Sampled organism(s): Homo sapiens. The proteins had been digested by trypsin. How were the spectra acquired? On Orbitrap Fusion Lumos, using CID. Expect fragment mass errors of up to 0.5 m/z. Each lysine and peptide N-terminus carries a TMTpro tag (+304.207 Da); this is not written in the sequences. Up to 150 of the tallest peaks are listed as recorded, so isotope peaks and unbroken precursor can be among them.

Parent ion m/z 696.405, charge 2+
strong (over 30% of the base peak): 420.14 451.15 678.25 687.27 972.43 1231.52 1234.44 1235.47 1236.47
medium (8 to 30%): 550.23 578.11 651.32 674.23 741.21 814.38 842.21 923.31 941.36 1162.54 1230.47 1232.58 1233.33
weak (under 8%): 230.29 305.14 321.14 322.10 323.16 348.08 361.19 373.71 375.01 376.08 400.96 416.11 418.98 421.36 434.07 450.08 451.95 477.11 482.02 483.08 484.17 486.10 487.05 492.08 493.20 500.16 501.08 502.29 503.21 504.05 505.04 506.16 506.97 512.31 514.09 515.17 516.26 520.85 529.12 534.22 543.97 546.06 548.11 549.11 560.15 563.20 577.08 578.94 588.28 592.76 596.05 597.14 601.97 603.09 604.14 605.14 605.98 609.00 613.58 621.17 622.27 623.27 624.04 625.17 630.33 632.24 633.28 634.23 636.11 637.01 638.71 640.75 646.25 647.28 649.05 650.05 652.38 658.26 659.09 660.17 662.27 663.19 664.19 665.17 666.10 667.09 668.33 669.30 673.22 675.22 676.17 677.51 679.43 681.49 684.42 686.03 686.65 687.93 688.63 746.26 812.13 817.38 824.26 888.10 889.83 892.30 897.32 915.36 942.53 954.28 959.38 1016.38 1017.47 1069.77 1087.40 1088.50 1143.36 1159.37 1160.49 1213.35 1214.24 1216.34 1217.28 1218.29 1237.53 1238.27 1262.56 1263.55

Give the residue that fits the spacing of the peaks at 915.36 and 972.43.
Between the peaks lies a gap of 57.07, matching glycine (G), for which the residue mass is 57.02.

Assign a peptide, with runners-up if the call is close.
DGTYTVK (confident, 99%)

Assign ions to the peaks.
451.15 y1, 651.32 y3, 814.38 y4, 915.36 y5, 972.43 y6, 420.14 b1, 477.11 b2, 578.11 b3, 741.21 b4, 842.21 b5, 941.36 b6, 634.23 y3-NH3, 824.26 b5-H2O, 923.31 b6-H2O, 550.23 y2 or a3, 687.27 p-H2O²⁺, 578.94 b3+i, 652.38 y3+i, 942.53 b6+i

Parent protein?
PHD finger protein 20 (PHF20, Q9BVI0), residues 113 to 119.